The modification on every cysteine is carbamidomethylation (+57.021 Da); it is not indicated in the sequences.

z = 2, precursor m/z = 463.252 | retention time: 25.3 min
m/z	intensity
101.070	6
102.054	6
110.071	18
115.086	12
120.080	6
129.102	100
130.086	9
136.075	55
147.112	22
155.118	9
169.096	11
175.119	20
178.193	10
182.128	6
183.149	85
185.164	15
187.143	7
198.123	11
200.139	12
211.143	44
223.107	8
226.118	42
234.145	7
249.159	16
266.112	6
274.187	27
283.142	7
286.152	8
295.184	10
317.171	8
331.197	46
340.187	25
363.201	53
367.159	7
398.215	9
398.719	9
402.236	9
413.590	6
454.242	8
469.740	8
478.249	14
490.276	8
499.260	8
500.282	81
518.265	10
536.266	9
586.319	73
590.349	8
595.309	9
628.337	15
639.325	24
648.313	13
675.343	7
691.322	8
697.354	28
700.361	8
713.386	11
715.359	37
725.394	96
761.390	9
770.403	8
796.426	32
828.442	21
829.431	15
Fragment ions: y1 +K 147.112, y2 +S 234.145, y3 +P 331.197, y4 +A 402.236, y6 +PS 586.319, y7 +E 715.359, y8 +L 828.442, b2 +PL 211.143, b3 +E 340.187, b6 +PSA 595.309, y1-H2O 129.102, y1-NH3 130.086, y7-H2O 697.354, b8-H2O 761.390, a2 183.149, parent-H2O++ 454.242, imm(E) 102.054
Assignment: PLEPSAPSK (confidence 0.99)
Formula: C41H68N10O14 | Explained intensity: 40% | Cleavages seen: 7 of 8 | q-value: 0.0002 | From protein: Bestrophin-1 (BEST1, O76090) | Protein's organism: Homo sapiens | Specificity: one end was not made by the enzyme

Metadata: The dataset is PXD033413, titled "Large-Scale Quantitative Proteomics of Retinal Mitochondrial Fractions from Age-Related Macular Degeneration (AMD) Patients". Sample origin: Homo sapiens. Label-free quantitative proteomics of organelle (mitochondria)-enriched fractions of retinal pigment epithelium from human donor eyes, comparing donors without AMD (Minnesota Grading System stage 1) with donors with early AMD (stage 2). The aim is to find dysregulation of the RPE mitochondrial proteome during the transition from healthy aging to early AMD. Recorded for this sample: material: retinal pigment epithelium, organelle-enriched fraction; clinical group: early AMD (Minnesota Grading System stage 2). The proteins underwent trypsin digestion. The instrument was Orbitrap Fusion Lumos.